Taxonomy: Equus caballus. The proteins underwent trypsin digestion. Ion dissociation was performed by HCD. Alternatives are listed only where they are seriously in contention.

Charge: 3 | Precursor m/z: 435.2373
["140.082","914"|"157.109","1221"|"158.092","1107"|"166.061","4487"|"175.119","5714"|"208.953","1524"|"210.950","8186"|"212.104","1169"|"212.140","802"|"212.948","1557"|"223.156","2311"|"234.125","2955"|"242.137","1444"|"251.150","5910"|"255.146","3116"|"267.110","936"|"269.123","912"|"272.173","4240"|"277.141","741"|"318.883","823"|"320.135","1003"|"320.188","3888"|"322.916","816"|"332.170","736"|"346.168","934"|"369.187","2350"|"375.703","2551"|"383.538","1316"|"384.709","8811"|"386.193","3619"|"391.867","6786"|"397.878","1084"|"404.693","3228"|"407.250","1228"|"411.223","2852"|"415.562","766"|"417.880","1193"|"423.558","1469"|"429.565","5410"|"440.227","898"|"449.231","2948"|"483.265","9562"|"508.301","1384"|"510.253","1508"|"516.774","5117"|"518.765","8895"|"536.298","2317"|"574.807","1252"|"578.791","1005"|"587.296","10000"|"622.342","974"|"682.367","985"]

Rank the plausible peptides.
* LHREERPNPR: very high, 99%

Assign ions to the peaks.
* 587.296 = y9-NH3²⁺
* 483.265 = y4
* 518.765 = y8-NH3²⁺
* 384.709 = y6²⁺
* 251.150 = b2
* 175.119 = y1
* 429.565 = precursor-NH3³⁺
* 516.774 = b8²⁺
* 272.173 = y2
* 320.188 = y5²⁺
* 255.146 = y2-NH3
* 449.231 = y7²⁺
* 411.223 = b6²⁺
* 375.703 = y6-H2O²⁺
* 369.187 = y3-NH3
* 536.298 = b4
* 223.156 = a2
* 242.137 = y4²⁺
* 508.301 = a4
* 407.250 = b3
* 157.109 = y1-H2O
* 212.104 = PN internal
* 158.092 = y1-NH3
* 622.342 = y5-NH3
* 440.227 = y7-H2O²⁺

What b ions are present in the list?
b2, b3, b4, b6 and b8.

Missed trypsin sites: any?
1 (after R3).

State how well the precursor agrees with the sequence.
Theory gives m/z 435.2374; the error is then -0.3 ppm.

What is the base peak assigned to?
That's y9-NH3²⁺ at m/z 587.296, in other words the last 9 residues (HREERPNPR), charge 2+ after loss of ammonia.